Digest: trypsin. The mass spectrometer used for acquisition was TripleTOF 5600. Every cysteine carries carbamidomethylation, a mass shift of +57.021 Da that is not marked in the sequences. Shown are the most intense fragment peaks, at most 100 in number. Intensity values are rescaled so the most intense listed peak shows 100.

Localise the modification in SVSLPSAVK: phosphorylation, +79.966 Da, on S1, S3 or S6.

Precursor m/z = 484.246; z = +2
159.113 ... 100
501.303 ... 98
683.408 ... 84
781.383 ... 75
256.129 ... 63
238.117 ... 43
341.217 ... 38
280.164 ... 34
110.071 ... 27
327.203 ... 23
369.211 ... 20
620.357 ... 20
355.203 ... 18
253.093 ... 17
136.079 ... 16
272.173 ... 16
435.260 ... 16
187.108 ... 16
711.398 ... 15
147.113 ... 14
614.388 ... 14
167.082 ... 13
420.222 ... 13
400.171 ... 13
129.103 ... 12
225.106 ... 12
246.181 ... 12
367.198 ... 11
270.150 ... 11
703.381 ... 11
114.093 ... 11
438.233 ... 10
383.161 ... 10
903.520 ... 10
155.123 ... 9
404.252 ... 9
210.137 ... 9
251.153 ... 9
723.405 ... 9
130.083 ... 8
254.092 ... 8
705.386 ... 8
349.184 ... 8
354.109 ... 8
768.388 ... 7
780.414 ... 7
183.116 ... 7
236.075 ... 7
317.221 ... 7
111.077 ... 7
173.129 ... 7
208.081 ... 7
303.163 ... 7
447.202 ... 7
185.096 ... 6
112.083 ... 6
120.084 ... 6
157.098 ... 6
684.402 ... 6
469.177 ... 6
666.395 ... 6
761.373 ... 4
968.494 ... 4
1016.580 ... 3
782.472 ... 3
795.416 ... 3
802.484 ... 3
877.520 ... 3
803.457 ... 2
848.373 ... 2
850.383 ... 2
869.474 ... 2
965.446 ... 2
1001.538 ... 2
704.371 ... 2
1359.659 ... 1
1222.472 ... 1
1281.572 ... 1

The evidence from b2 at 187.108 and y7 at 781.383 fits S3 and not S1. The modification must be on S3, not on S6, to fit y4 at 404.252, y5 at 501.303 and y6 at 614.388. Result: site S3, SVS[Phospho]LPSAVK.

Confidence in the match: firm
Assignments: y1 +K 147.113, y2 +V 246.181, y3 +A 317.221, y4 +S 404.252, y5 +P 501.303, y5++ 251.153, y6 +L 614.388, y7 +S[Phospho] 781.383, b2 +SV 187.108, b3 +S[Phospho] 354.109, y1-H2O 129.103, y7-H3PO4 683.408, y8-H3PO4 782.472, b3-H3PO4 256.129, b4-H3PO4 369.211, b8-H3PO4 723.405, a2 159.113, precursor-H3PO4++ 435.260